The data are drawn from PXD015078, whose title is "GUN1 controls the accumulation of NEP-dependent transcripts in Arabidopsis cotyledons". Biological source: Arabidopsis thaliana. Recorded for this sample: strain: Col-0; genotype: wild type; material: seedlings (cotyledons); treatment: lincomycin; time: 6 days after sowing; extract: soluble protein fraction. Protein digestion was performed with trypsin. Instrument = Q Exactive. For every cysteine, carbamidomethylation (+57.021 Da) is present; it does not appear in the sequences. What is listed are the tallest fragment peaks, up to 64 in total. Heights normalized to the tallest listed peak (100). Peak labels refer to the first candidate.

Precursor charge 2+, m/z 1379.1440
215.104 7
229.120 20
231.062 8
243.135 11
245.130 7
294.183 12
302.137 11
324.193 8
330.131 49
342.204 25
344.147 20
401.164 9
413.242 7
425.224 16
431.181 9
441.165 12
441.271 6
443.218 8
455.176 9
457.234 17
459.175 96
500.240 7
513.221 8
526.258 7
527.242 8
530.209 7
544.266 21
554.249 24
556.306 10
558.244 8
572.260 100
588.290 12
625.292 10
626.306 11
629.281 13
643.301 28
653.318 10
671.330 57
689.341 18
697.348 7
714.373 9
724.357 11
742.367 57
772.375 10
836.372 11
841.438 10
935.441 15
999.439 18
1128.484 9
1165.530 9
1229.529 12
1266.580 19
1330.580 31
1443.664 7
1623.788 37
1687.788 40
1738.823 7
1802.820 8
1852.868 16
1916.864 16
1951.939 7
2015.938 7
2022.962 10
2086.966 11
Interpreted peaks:
| m/z | ion |
|---|---|
| 294.18 | y2 |
| 425.22 | y3 |
| 588.29 | y4 |
| 689.34 | y5 |
| 836.37 | y6 |
| 999.44 | y7 |
| 1128.48 | y8 |
| 1229.53 | y9 |
| 1330.58 | y10 |
| 1443.66 | y11 |
| 1687.79 | y13 |
| 1802.82 | y14 |
| 1916.86 | y15 |
| 2015.94 | y16 |
| 2086.97 | y17 |
| 231.06 | b2 |
| 330.13 | b3 |
| 459.18 | b4 |
| 572.26 | b5 |
| 671.33 | b6 |
| 742.37 | b7 |
| 841.44 | b8 |
| 772.38 | y6-CH4SO |
| 935.44 | y7-CH4SO |
| 1165.53 | y9-CH4SO |
| 1266.58 | y10-CH4SO |
| 1623.79 | y13-CH4SO |
| 1738.82 | y14-CH4SO |
| 1852.87 | y15-CH4SO |
| 1951.94 | y16-CH4SO |
| 2022.96 | y17-CH4SO |
| 441.17 | b4-H2O |
| 554.25 | b5-H2O |
| 653.32 | b6-H2O |
| 724.36 | b7-H2O |
| 302.14 | a3 |
| 431.18 | a4 |
| 544.27 | a5 |
| 714.37 | a7 |
| 215.10 | internal DV |
| 229.12 | internal VE |
| 243.14 | internal EL |
| 245.13 | internal PF |
| 324.19 | internal VEL-H2O |
| 342.20 | internal VEL |
| 344.15 | internal DVE |
| 413.24 | internal ELVA |
| 441.27 | internal VELV |
| 457.23 | internal DVEL |
Ranking:
#1 DDVELVAVNDPFITTEYM[Oxidation]TYMFK 0.99
Formula: C125H185N25O41S2
Calculated monoisotopic mass: 2756.2601 Da
Cleavages seen: 19 of 22
Order not shown by the fragments: P11-F12, F22-K23